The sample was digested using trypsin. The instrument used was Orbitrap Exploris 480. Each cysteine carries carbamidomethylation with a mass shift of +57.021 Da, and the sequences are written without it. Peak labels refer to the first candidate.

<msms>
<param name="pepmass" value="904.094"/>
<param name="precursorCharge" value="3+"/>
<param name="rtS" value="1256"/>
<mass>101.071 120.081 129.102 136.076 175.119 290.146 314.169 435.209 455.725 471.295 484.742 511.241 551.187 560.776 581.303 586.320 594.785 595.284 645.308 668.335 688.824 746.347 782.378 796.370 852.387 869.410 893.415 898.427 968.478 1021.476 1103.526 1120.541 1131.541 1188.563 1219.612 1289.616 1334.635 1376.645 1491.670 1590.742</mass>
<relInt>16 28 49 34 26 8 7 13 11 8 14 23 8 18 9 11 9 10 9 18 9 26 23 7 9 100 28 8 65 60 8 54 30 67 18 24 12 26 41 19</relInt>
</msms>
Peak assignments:
y1 +R: 175.119
y2 +D: 290.146
y4 +YK: 581.303
y5 +S: 668.335
y6 +N: 782.378
y7 +S: 869.410
y7²⁺: 435.209
y8 +V: 968.478
y8²⁺: 484.742
y9 +Y: 1131.541
y10 +G: 1188.563
y10²⁺: 594.785
y11 +T: 1289.616
y11²⁺: 645.308
y12 +S: 1376.645
y12²⁺: 688.824
y13 +D: 1491.670
y14 +V: 1590.742
b4: 471.295
b5 +D: 586.320
b6 +C: 746.347
b7 +F: 893.415
b8 +Q: 1021.476
b8²⁺: 511.241
b9 +V: 1120.541
b9²⁺: 560.776
b10 +V: 1219.612
b11 +D: 1334.635
y7-NH3: 852.387
b9-NH3: 1103.526
p-NH3³⁺: 898.427
int. VVD: 314.169
int. QDCF: 551.187
imm(Q): 101.071
imm(F): 120.081
imm(Y): 136.076
y10²⁺+i: 595.284
Possible sequences:
1) KTIQDCFQVVDSTGYVSNSYKDR (almost certain, 99%)
PTMs: only the fixed ones
Elemental formula: C116H180N32O41S
Measured neutral mass: 2709.260 Da
Order not shown by the fragments: K1-Q4, Y20-K21